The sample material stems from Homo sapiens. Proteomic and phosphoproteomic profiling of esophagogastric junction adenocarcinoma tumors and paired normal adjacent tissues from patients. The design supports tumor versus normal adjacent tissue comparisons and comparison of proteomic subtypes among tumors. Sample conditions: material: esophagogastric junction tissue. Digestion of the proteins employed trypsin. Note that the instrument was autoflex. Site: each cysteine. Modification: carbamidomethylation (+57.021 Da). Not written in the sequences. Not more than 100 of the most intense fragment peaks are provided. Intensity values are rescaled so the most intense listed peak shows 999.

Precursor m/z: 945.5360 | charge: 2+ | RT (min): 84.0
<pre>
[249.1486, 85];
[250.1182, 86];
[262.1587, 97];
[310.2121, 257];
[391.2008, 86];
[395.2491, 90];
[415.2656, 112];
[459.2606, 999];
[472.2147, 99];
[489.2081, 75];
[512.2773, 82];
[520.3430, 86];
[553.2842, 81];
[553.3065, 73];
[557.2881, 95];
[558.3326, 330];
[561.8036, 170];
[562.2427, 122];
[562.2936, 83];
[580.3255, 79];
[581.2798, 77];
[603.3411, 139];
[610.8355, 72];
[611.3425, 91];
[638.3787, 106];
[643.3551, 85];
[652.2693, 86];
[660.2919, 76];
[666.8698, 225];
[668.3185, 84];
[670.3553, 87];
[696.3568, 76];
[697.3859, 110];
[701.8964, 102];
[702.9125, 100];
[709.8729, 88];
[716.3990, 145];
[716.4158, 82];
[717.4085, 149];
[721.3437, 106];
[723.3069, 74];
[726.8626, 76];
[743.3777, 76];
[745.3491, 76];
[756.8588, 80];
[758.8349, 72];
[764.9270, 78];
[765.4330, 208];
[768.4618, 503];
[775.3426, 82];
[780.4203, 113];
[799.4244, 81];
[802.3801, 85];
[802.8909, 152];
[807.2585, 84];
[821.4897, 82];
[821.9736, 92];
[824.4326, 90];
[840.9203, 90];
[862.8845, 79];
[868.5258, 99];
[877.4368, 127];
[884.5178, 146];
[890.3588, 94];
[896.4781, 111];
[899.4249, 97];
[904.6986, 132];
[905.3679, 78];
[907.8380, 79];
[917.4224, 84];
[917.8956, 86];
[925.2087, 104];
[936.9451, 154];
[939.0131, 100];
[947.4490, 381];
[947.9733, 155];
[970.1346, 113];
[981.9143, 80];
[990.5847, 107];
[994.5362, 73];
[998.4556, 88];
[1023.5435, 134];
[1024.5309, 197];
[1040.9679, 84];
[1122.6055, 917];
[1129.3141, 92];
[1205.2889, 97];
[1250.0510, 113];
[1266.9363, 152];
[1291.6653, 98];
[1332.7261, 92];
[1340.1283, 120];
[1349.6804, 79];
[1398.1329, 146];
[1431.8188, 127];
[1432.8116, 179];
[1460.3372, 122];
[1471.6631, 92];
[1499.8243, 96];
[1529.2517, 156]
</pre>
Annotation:
m/z 459.2606: y4
m/z 558.3326: y5
m/z 768.4618: y7
m/z 824.4326: b8
m/z 1023.5435: b10
m/z 512.2773: b10²⁺
m/z 1122.6055: b11
m/z 561.8036: b11²⁺
m/z 1332.7261: b13
m/z 666.8698: b13²⁺
m/z 1431.8188: b14
m/z 716.4158: b14²⁺
m/z 764.9270: b15²⁺
m/z 821.4897: b16²⁺
m/z 553.2842: b11-NH3²⁺
m/z 310.2121: internal VPI
m/z 1432.8116: b14 M+1
Best hit: GAFHLAVQAQVPIVPIVM
Conf.: 0.70